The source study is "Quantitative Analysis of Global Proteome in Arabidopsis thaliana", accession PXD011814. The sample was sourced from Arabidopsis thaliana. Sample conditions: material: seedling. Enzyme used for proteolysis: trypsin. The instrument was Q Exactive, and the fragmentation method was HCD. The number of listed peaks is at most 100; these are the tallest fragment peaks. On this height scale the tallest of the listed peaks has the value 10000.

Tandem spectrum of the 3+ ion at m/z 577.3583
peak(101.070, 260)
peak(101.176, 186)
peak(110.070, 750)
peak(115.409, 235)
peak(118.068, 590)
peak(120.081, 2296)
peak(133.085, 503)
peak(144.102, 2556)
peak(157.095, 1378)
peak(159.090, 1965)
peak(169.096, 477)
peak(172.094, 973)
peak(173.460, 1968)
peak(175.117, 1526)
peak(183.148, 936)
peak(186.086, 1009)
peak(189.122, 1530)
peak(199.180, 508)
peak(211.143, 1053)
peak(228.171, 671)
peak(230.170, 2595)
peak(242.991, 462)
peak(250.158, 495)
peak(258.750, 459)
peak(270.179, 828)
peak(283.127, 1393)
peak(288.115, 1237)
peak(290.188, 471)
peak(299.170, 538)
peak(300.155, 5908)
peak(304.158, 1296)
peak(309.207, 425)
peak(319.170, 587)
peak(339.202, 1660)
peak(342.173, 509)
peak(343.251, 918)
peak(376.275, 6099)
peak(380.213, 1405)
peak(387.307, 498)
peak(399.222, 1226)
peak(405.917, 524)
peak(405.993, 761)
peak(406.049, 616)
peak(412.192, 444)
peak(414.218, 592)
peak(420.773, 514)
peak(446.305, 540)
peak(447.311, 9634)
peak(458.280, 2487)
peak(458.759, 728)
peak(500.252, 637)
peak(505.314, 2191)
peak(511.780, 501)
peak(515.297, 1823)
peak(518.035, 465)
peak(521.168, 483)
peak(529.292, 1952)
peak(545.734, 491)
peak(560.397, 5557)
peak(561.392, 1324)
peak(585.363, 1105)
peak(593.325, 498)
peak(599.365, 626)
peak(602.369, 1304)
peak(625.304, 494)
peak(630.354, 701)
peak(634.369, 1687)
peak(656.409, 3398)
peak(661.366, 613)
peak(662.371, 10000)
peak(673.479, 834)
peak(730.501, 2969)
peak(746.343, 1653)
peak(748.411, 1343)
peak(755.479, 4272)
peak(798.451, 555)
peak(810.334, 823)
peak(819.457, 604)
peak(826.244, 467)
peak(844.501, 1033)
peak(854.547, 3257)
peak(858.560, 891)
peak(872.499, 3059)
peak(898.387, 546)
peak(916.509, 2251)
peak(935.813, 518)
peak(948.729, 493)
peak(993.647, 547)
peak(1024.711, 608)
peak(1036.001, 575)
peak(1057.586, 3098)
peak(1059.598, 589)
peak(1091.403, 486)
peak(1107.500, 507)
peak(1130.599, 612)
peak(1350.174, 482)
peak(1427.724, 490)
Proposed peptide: [TMT6plex]-IN[Deamidated]GFPLQGLIAK[TMT6plex]
ID confidence: 0.99
Modifications: a TMT 6/10/11-plex tag on the N-terminus, deamidation on N2 and a TMT 6/10/11-plex tag on K12
Chemical formula: C76[13C]8H138N16[15N]2O20
Matched intensity: 40%
Bonds covered: 10 of 11
Species: Arabidopsis thaliana
Annotated peaks: 101.070 (immonium Q) | 120.081 (immonium F) | 230.170 (whole tag) | 299.170 (int. LQG) | 339.202 (int. PLQ) | 343.251 (b1) | 376.275 (y1) | 447.311 (y2) | 458.280 (b2) | 515.297 (b3) | 560.397 (y3) | 662.371 (b4) | 673.479 (y4) | 730.501 (y5) | 858.560 (y6) | 872.499 (b6) | 1057.586 (b8)